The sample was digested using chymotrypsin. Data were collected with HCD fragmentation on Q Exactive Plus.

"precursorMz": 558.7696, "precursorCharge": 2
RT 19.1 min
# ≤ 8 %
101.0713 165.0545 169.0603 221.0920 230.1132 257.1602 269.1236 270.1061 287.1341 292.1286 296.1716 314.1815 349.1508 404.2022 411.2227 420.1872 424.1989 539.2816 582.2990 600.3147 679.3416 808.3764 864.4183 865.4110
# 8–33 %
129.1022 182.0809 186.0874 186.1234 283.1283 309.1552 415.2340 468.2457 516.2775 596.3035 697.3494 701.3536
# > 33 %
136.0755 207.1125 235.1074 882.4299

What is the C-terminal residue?
Tyrosine [Y].

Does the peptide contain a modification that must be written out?
No, none.

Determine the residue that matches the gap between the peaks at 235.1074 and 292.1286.
Observed 57.0212, residue mass 57.0215, matched to glycine (G).

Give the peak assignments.
182.0809 [y1 +Y], 283.1283 [y2 +T], 411.2227 [y3 +K], 468.2457 [y4 +G], 539.2816 [y5 +A], 596.3035 [y6 +G], 697.3494 [y7 +T], 882.4299 [y9 +GQ], 235.1074 [b2 +AY], 292.1286 [b3 +G], 420.1872 [b4 +Q], 679.3416 [y7-18], 808.3764 [y8-17], 404.2022 [y8-18^2], 864.4183 [y9-18], 865.4110 [y9-17], 207.1125 [a2], 186.0874 [internal-GQ], 186.1234 [internal-GK], 221.0920 [internal-YG], 230.1132 [internal-QT], 257.1602 [internal-AGK], 269.1236 [internal-GQT-18], 287.1341 [internal-GQT], 314.1815 [internal-GAGK], 349.1508 [internal-YGQ], 101.0713 [immonium Q], 136.0755 [immonium Y]

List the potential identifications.
AYGQTGAGKTY
Est. probability: 0.99

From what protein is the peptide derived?
Kinesin-like protein KIF21A (KIF21A, Q7Z4S6), residues 86 to 96; number of other genes with the same peptide: 3.

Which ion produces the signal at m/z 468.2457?
The signal at m/z 468.2457 is annotated y4: the last 4 residues (GKTY), charge 1+.